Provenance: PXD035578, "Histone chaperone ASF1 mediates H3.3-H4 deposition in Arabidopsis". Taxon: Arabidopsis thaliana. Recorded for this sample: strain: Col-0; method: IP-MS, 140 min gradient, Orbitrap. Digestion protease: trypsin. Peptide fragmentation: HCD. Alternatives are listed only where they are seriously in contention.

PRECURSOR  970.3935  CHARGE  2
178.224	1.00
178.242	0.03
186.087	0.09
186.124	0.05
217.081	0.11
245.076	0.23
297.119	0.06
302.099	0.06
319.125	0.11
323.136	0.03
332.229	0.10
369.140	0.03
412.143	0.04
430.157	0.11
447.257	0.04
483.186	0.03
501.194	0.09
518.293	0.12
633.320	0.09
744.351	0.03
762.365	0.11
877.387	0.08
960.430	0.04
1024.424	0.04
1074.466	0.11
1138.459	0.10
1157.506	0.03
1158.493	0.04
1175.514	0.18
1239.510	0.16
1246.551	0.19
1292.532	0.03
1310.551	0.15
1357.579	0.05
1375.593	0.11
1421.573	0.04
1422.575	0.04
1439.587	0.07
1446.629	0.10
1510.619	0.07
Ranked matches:
  DEGQAEATNM[Oxidation]DEDADGKK [99%]
Mods: oxidation on M10
Formula: C74H118N22O37S
Error: -1.3 ppm
Cleavages seen: 14 of 17
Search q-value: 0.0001
Residues the ladder does not order: D1-E2, G16-K18
Marked peaks:
178.224	1.00 "?"
178.242	0.03 "?"
186.087	0.09 "int GQ"
186.124	0.05 "int GK"
217.081	0.11 "a2"
245.076	0.23 "b2"
297.119	0.06 "?"
302.099	0.06 "b3"
319.125	0.11 "?"
323.136	0.03 "?"
332.229	0.10 "y3"
369.140	0.03 "?"
412.143	0.04 "b4-H2O"
430.157	0.11 "b4"
447.257	0.04 "y4"
483.186	0.03 "b5-H2O"
501.194	0.09 "b5"
518.293	0.12 "y5"
633.320	0.09 "y6"
744.351	0.03 "y7-H2O"
762.365	0.11 "y7"
877.387	0.08 "y8"
960.430	0.04 "y9-CH4SO"
1024.424	0.04 "y9"
1074.466	0.11 "y10-CH4SO"
1138.459	0.10 "y10"
1157.506	0.03 "?"
1158.493	0.04 "?"
1175.514	0.18 "y11-CH4SO"
1239.510	0.16 "y11"
1246.551	0.19 "y12-CH4SO"
1292.532	0.03 "y12-H2O"
1310.551	0.15 "y12"
1357.579	0.05 "?"
1375.593	0.11 "y13-CH4SO"
1421.573	0.04 "y13-H2O"
1422.575	0.04 "y13-NH3"
1439.587	0.07 "y13"
1446.629	0.10 "y14-CH4SO"
1510.619	0.07 "y14"